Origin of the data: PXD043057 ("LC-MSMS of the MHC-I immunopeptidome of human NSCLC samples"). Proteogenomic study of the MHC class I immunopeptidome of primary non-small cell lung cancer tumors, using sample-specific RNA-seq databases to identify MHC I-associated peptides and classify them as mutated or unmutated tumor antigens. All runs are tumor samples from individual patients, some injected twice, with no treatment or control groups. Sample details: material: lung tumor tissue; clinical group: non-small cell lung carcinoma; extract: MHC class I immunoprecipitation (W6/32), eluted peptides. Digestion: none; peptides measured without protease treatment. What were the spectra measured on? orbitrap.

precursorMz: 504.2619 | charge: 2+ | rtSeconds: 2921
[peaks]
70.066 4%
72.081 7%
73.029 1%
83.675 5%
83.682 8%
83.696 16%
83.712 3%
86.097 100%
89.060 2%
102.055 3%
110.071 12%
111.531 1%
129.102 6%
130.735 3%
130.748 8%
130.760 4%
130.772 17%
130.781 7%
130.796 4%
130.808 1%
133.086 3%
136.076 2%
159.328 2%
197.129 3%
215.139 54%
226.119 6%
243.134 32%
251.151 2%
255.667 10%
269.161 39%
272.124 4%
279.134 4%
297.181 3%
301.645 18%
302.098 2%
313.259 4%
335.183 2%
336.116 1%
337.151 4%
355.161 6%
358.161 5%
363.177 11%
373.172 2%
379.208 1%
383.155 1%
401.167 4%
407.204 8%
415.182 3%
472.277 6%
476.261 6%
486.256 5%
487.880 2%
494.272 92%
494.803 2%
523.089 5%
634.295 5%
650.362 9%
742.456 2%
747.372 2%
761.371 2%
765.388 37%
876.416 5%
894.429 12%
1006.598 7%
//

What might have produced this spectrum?
1) IEDGVPQHL - 0.99

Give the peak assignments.
| m/z | ion |
|---|---|
| 70.066 | P immonium |
| 72.081 | V immonium |
| 86.097 | L/I immonium |
| 102.055 | E immonium |
| 110.071 | H immonium |
| 197.129 | internal VP |
| 215.139 | a2+ |
| 226.119 | internal PQ |
| 243.134 | b2+ |
| 251.151 | y2-H2O+ |
| 269.161 | y2+ |
| 272.124 | internal DGV |
| 302.098 | internal EDG |
| 358.161 | b3+ |
| 363.177 | internal PQH |
| 379.208 | y3-H2O+ |
| 401.167 | internal EDGV |
| 415.182 | b4+ |
| 476.261 | y4-H2O+ |
| 494.272 | y4+ |
| 650.362 | y6+ |
| 747.372 | y7-H2O+ |
| 765.388 | y7+ |
| 876.416 | b8+ |
| 894.429 | y8+ |

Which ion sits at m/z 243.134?
Peak at m/z 243.134, assigned b2+: the first 2 residues (IE), charge 1+.

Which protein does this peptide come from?
Collagen alpha-3(VI) chain (COL6A3, P12111), residues 1536 to 1544.

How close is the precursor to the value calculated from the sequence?
The error is +0.9 ppm relative to the theoretical m/z of 504.2615.

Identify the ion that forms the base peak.
m/z 86.097 is identified as L/I immonium, representing the immonium ion of leucine or isoleucine.